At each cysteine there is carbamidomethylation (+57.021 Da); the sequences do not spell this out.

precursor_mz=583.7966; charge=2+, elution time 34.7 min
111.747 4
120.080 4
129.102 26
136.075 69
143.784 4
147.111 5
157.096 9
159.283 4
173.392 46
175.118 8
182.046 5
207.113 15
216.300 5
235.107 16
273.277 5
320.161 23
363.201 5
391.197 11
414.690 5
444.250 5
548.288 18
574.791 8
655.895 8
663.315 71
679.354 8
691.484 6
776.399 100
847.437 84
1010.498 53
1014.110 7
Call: GVYAIDEMLR (near certain, 99%)
PTMs: none
Chemical formula: C51H83N13O16S
Bonds covered: 6 of 9
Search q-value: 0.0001
Taxon: Ferrimicrobium acidiphilum
Measured neutral mass: 1165.579 Da
Labelled peaks: 776.40 [y6], 847.44 [y7], 663.32 [y5], 136.08 [imm. Y], 1010.50 [y8], 129.10 [a2], 320.16 [b3], 548.29 [y4], 235.11 [int YA], 207.11 [int YA-CO], 391.20 [b4], 157.10 [b2], 175.12 [y1], 574.79 [p-H2O^2], 363.20 [a4]

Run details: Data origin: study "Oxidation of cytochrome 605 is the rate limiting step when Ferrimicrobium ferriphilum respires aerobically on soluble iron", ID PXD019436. The biological source of the sample is Ferrimicrobium acidiphilum DSM 19497. Proteolytic enzyme: trypsin. How were the spectra acquired? On Orbitrap Fusion, using HCD.